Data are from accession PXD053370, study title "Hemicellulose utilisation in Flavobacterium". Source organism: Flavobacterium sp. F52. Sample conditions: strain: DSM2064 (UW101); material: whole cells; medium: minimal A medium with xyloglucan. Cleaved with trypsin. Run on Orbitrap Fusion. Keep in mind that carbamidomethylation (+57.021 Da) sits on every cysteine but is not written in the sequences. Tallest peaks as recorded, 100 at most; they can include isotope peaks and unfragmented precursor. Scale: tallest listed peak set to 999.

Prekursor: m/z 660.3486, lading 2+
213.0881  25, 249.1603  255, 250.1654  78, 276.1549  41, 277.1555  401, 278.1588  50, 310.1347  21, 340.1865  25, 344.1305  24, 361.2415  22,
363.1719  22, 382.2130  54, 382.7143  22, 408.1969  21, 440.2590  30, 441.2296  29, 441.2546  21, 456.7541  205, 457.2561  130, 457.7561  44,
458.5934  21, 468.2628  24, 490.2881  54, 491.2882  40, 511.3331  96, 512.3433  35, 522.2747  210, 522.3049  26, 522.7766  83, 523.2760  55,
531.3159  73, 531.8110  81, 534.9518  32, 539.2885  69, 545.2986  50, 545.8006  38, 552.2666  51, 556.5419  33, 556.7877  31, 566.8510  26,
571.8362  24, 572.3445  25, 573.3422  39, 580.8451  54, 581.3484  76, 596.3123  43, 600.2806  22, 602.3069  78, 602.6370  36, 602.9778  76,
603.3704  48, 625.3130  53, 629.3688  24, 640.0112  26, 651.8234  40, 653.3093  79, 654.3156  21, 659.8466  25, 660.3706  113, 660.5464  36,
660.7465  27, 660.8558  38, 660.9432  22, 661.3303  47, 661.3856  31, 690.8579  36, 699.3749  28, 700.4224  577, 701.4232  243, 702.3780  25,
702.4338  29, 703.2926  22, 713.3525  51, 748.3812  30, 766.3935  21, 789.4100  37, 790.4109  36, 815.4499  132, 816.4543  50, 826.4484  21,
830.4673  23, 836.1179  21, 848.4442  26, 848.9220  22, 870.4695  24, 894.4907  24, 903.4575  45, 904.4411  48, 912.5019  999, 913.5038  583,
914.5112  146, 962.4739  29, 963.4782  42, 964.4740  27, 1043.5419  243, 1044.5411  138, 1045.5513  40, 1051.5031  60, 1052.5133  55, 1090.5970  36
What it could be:
1. YLMPDPIETLK (99%)
Modified residues: none; Elemental formula: C61H98N12O18S; From protein: Thiazole synthase (thiG, A0ABY0L5B8); Location: 108-118; Measured neutral mass: 1318.683 Da
Marked peaks: y8+ 912.5019, y8+ 13C 913.5038, y6+ 700.4224, b2+ 277.1555, a2+ 249.1603, y6+ 13C 701.4232, y9+ 1043.5419, y9++ 522.2747, y8++ 456.7541, y8+ 13C2 914.5112, y9+ 13C 1044.5411, y7+ 815.4499, y8++ 13C 457.2561, y9++ 13C 522.7766, int PDPIET 653.3093, a2+ 13C 250.1654, y9++ 13C2 523.2760, y4+ 490.2881, int PDPIE 552.2666, b2+ 13C 278.1588, y7+ 13C 816.4543, y5+ 603.3704, y8++ 13C2 457.7561, y9+ 13C2 1045.5513, int PD 213.0881, int PIE 340.1865, y8-H2O+ 894.4907, y3+ 361.2415, int PDPIET 13C 654.3156, b3+ 408.1969